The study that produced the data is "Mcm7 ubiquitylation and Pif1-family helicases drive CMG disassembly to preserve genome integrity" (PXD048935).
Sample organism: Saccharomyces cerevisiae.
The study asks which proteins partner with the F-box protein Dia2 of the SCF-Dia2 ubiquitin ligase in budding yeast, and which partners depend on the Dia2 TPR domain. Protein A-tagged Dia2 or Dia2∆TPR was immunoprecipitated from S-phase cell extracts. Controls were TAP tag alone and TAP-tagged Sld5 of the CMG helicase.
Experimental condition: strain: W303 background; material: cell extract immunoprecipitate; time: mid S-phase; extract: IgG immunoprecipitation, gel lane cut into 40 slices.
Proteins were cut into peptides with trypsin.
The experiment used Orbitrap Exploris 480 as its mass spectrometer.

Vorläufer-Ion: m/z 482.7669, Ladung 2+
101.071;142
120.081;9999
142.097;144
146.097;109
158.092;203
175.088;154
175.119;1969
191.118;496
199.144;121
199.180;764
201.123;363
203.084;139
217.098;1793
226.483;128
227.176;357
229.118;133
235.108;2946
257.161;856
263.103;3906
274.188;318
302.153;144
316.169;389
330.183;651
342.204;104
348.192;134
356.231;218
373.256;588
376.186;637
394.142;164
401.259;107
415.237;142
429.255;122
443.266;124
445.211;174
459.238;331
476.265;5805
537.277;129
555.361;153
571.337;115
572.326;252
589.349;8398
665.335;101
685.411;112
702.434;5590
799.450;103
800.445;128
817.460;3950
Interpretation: FDILCVVR 0.99
Theoretical neutral mass: 963.5212 Da
Precursor mass error: -2.0 ppm
Explained intensity: 93%
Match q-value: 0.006
Protein match: DNA replication licensing factor MCM2 (MCM2, P29469)
Protein positions: 677-684
Measured neutral mass: 963.519 Da
Annotation: 175.119 (y1); 274.188 (y2); 373.256 (y3); 476.265 (y4); 589.349 (y5); 702.434 (y6); 817.460 (y7); 263.103 (b2); 376.186 (b3); 158.092 (y1-NH3); 257.161 (y2-NH3); 356.231 (y3-NH3); 459.238 (y4-NH3); 572.326 (y5-NH3); 685.411 (y6-NH3); 799.450 (y7-H2O); 235.108 (a2); 348.192 (a3); 199.144 (int. VV); 199.180 (int. IL-CO); 201.123 (int. DI-CO); 203.084 (int. CV); 227.176 (int. IL); 229.118 (int. DI); 302.153 (int. CVV); 316.169 (int. LCV); 330.183 (int. ILC); 342.204 (int. DIL); 415.237 (int. LCVV); 429.255 (int. ILCV); 445.211 (int. DILC); 120.081 (imm. F)